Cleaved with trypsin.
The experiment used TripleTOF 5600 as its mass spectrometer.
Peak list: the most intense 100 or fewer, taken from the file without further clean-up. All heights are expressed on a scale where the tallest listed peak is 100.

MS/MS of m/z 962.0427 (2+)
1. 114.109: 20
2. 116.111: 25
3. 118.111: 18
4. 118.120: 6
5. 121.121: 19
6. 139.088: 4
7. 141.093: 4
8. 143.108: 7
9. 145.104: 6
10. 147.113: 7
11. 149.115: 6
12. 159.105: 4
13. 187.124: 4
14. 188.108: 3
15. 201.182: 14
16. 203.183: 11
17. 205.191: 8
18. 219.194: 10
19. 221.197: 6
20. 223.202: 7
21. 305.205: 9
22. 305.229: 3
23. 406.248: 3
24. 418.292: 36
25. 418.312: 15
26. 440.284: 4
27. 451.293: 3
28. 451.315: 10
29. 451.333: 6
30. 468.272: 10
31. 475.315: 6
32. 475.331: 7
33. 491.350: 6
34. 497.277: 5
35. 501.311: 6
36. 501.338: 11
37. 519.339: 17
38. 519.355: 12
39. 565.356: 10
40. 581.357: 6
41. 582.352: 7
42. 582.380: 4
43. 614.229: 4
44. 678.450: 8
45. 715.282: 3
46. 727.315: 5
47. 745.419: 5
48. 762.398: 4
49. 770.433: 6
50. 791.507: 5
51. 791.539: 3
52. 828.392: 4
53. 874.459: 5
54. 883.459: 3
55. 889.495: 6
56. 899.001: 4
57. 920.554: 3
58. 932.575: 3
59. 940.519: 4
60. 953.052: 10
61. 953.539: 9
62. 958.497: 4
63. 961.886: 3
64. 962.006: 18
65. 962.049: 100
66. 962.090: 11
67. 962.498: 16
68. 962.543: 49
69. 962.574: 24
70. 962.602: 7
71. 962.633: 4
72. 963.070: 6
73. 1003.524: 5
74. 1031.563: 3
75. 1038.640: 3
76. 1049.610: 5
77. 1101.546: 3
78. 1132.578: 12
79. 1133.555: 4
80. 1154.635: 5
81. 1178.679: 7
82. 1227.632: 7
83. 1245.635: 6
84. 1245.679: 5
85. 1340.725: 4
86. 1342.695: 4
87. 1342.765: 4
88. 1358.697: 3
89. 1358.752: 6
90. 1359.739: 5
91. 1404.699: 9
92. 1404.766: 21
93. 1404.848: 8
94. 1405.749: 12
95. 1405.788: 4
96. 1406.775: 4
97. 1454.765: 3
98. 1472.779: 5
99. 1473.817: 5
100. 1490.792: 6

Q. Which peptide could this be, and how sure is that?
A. (itraq8)-LTPEEEEILNK(itraq8) (very strong)

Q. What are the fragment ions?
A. 114.11: reporter | 116.11: reporter | 118.11: reporter | 118.12: reporter | 121.12: reporter | 418.29: b1 | 451.32: y1 | 491.35: a2 | 501.34: b2-H2O | 519.34: b2 | 565.36: y2 | 614.23: int PEEEE | 678.45: y3 | 727.32: int PEEEEI | 791.54: y4 | 920.55: y5 | 953.05: precursor-H2O(2+) | 953.54: precursor-NH3(2+) | 962.05: precursor(2+) | 962.54: precursor(2+) iso1 | 1003.52: b6 | 1049.61: y6 | 1132.58: b7 | 1178.68: y7 | 1227.63: b8-H2O | 1245.64: b8 | 1340.73: b9-H2O | 1358.75: b9 | 1404.77: y9 | 1454.77: b10-H2O | 1472.78: b10

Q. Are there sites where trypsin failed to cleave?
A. Count: 0.

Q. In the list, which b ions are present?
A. b1, b2, b6, b7, b8, b9 and b10.

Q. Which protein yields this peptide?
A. 40S ribosomal protein S8 (RPS8, A0ABI7ZRW0), residues 129 to 139.

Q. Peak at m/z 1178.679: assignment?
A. The ion observed at m/z 1178.679 is y7. It represents the last 7 residues (EEEILNK), charge 1+.